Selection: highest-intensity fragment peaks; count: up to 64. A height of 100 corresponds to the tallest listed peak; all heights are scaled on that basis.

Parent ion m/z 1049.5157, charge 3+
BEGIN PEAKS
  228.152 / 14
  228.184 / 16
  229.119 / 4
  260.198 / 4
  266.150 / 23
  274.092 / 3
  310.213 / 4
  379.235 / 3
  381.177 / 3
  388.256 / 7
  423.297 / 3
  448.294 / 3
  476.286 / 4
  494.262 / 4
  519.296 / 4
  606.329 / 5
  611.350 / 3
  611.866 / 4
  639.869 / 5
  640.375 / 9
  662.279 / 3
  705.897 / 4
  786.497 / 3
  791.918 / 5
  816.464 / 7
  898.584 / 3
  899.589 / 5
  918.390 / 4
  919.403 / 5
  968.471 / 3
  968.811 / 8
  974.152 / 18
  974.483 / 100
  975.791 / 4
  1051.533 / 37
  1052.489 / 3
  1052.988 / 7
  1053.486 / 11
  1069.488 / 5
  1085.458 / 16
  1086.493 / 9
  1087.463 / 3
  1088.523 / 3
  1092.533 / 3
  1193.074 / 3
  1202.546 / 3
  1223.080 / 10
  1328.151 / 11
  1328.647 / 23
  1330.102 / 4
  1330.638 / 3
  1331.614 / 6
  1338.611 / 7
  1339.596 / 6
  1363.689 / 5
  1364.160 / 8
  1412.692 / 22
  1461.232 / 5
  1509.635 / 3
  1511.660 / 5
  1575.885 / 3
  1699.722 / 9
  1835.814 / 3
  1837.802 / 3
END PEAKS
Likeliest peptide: LDPPAPLPLVIWHGMGDSC(cam)C(cam)NPLSMGAIK [probable]
Modifications: carbamidomethylation on C19 and carbamidomethylation on C20 | Chemical formula: C139H220N36O39S4 | Calculated monoisotopic mass: 3145.5221 Da | Intensity explained: 7% | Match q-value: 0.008 | From protein: Palmitoyl-protein thioesterase 1 (PPT1, A0A3Q2HPS3) | Residues: 27-55 | Taxon: Equus caballus
Assignments:
229.119	b2
260.198	y2
388.256	y4
494.262	b5
519.296	y5
606.329	y6
816.464	y8

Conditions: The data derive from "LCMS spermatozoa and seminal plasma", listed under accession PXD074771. The biological material was derived from Equus caballus. Paired proteomic comparison of seminal plasma and spermatozoa fractions obtained from the same ejaculates of adult stallions. The aim is to compare abundance-based functional specialization between the two semen compartments. The sample: material: seminal plasma. The protein sample was treated with trypsin for digestion. The spectra come from Q Exactive HF, and fragmentation was by HCD.